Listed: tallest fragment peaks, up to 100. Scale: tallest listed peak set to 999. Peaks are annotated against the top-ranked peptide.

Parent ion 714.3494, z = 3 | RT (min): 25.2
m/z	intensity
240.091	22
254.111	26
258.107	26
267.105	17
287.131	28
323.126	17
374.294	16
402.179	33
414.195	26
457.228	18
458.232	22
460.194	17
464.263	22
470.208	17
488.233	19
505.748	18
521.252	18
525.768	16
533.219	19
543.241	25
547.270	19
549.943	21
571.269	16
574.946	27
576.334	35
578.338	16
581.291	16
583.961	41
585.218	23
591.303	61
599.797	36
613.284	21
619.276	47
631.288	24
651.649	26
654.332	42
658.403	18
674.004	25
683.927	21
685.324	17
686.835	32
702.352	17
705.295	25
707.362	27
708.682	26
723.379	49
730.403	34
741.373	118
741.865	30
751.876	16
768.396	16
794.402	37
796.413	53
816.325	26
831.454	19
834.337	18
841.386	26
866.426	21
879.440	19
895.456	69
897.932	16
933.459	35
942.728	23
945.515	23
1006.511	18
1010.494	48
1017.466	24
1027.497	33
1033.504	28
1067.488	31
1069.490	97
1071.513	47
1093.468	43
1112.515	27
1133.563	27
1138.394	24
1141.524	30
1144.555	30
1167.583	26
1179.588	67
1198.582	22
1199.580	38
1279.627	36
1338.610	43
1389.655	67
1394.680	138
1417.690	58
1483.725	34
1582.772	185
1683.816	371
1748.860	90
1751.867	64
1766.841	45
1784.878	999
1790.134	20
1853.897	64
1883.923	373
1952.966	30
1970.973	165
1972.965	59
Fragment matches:
y10^2	525.768
y13^2 +ASV	654.332
y15^2 +SS	741.373
y16 +T	1582.772
y17 +T	1683.816
y18 +T[-18.0106]	1766.841
y19^2 +V	933.459
y20 +S	1952.966
y21^2 +T	1027.497
b5	458.232
b15	1394.680
y10-NH3	1033.504
y18-H2O	1748.860
b3-H2O	258.107
parent-NH3^3	708.682
Shortlist:
1. STSVT[-18.0106]TTSSASVTTTSNASGRR (very low, 15%)
2. STSVTT[-18.0106]TSSASVTTTSNASGRR (very low, 15%)
3. ST[-18.0106]SVTTTSSASVTTTSNASGRR (very low, 5%)
4. another sequence or form (moderate, 65%)
Too few site-determining ions to place the modification firmly.
Observed mass: 2140.026 Da

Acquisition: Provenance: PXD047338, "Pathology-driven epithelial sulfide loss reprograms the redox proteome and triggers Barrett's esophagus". Species of origin: Homo sapiens. Experimental condition: material: esophageal biopsy. Protein cleavage by trypsin. The data come from timsTOF Pro 2.